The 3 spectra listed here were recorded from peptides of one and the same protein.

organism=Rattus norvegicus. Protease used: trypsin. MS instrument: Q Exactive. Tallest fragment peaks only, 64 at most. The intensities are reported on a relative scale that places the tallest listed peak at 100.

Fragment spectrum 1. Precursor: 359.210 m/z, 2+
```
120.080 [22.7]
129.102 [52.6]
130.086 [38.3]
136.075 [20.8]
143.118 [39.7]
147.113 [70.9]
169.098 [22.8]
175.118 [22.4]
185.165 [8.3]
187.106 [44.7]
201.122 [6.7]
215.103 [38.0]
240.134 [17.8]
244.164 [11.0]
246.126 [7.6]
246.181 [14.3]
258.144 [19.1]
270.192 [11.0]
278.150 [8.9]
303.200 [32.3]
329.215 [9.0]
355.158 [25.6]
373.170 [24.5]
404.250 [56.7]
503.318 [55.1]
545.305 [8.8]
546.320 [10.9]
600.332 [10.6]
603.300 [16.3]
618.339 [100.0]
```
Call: VDVTGVK [firm, 99%]
Fragment assignments: y1-H2O = 129.102, y1-NH3 = 130.086, y1 = 147.113, a2 = 187.106, int VT = 201.122, b2 = 215.103, int VTG-H2O = 240.134, y2 = 246.181, int VTG = 258.144, y3 = 303.200, int DVTG = 373.170, y4 = 404.250, y5 = 503.318, y6-H2O = 600.332, y6 = 618.339

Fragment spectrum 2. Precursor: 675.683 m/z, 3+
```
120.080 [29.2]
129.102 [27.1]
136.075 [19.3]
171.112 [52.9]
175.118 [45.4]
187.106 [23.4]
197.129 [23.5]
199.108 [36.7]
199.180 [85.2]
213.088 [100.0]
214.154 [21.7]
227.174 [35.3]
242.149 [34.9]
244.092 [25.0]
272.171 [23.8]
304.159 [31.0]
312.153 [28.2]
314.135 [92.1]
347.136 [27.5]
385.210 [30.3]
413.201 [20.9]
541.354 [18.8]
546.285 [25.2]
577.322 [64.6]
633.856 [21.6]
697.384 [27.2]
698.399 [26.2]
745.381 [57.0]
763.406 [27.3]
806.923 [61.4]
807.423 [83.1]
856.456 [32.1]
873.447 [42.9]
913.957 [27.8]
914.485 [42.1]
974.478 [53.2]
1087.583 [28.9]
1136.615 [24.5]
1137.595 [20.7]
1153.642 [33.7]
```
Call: TPDVSMQLPSADLELRPR [firm, 99%]
Fragment assignments: a2 = 171.112, y1 = 175.118, b2 = 199.108, y2 = 272.171, int PDV = 312.153, b3 = 314.135, int SMQ = 347.136, b4 = 413.201, y4 = 541.354, y10(2+) = 577.322, y11(2+) = 633.856, y13(2+) = 763.406, y14(2+) = 806.923, y14(2+) iso1 = 807.423, y15(2+) = 856.456

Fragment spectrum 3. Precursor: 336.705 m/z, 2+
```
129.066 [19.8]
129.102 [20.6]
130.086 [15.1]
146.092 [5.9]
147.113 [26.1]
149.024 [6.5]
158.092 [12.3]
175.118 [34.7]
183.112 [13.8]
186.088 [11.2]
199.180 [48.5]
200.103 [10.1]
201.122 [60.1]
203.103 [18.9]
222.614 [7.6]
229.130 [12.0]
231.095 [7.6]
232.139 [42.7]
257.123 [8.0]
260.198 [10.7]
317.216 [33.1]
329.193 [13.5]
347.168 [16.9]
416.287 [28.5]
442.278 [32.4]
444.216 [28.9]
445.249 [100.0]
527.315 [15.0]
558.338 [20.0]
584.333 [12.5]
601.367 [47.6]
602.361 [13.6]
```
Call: AGQVGLK [firm, 99%]
Fragment assignments: b2 = 129.066, y1-H2O = 129.102, y1-NH3 = 130.086, y1 = 147.113, a3 = 229.130, b3 = 257.123, y2 = 260.198, y3 = 317.216, y4 = 416.287, y5-NH3 = 527.315, y6-NH3 = 584.333, y6 = 601.367

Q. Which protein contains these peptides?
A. AHNAK nucleoprotein 2 (Ahnak2, A0A8I6AAE1).